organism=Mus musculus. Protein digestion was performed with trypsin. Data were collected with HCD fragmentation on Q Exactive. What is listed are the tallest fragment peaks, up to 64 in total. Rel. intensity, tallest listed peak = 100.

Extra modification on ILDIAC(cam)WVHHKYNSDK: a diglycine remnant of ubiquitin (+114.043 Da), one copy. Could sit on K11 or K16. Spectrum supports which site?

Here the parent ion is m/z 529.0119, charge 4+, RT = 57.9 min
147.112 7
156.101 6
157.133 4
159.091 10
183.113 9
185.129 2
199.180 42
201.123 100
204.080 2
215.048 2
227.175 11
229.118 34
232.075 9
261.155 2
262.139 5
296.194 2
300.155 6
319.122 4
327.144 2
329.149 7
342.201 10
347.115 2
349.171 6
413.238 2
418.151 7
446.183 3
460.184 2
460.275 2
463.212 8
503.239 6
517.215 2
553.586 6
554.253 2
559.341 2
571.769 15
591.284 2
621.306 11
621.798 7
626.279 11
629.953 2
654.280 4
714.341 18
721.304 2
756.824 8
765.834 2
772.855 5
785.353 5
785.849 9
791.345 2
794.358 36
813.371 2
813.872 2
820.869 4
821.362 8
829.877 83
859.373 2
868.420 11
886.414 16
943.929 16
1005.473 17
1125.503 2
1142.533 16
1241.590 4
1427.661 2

It sits on K11: ILDIAC(cam)WVHHK(gg)YNSDK. What is seen for y_1 at 147.112, y_3 at 349.171 and y_5 at 626.279 fits K11 and does not fit K16.

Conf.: 99%
Peak annotations:
| m/z | ion |
|---|---|
| 147.112 | y_1 |
| 262.139 | y_2 |
| 349.171 | y_3 |
| 463.212 | y_4 |
| 626.279 | y_5 |
| 868.420 | y_6 |
| 1005.473 | y_7 |
| 503.239 | y_7(2+) |
| 1142.533 | y_8 |
| 571.769 | y_8(2+) |
| 1241.590 | y_9 |
| 621.306 | y_9(2+) |
| 714.341 | y_10(2+) |
| 794.358 | y_11(2+) |
| 829.877 | y_12(2+) |
| 553.586 | y_12(3+) |
| 886.414 | y_13(2+) |
| 591.284 | y_13(3+) |
| 943.929 | y_14(2+) |
| 227.175 | b_2 |
| 342.201 | b_3 |
| 446.183 | y_4-17 |
| 1125.503 | y_8-17 |
| 785.353 | y_11-18(2+) |
| 785.849 | y_11-17(2+) |
| 820.869 | y_12-18(2+) |
| 821.362 | y_12-17(2+) |
| 199.180 | a_2 |
| 157.133 | int IA-28 |
| 185.129 | int IA |
| 201.123 | int LD-28 |
| 204.080 | int AC(cam)-28 |
| 229.118 | int LD |
| 232.075 | int AC(cam) |
| 300.155 | int DIA |
| 319.122 | int C(cam)W-28 |
| 347.115 | int C(cam)W |
| 413.238 | int LDIA |
| 418.151 | int AC(cam)W |
| 460.184 | int DIAC(cam) |
| 159.091 | imm(W) |